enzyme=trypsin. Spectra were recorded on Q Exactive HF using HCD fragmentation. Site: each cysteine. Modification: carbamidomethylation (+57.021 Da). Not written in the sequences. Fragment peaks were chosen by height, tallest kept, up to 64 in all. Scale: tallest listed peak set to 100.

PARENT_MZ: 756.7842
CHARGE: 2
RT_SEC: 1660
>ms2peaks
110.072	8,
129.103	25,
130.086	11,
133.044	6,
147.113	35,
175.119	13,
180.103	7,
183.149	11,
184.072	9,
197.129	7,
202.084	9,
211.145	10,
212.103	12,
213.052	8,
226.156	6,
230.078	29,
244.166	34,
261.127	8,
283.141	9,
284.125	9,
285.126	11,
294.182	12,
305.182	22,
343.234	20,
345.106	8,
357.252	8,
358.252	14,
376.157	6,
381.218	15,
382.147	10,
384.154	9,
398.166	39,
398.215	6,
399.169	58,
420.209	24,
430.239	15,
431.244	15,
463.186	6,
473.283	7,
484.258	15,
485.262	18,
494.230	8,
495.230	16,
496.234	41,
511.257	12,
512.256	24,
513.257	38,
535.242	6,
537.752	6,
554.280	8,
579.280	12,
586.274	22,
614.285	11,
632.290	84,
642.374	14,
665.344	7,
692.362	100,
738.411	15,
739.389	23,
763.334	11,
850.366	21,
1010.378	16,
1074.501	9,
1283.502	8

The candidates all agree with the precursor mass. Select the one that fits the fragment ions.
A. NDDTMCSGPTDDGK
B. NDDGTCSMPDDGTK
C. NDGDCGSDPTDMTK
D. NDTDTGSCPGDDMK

Option: B; peptide: NDDGTCSMPDDGTK. Looking at matched b and y ions, we get 6 for A, 11 for B, 4 for C and 3 for D.

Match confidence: very strong
Ions assigned: 129.10: y_1-H2O | 130.09: y_1-NH3 | 133.04: immonium C(cam) | 147.11: y_1 | 202.08: a_2 | 213.05: b_2-NH3 | 230.08: b_2 | 305.18: y_3 | 345.11: b_3 | 420.21: y_4 | 535.24: y_5 | 614.29: y_6-H2O | 632.29: y_6 | 763.33: y_7 | 850.37: y_8 | 1010.38: y_9 | 1283.50: y_12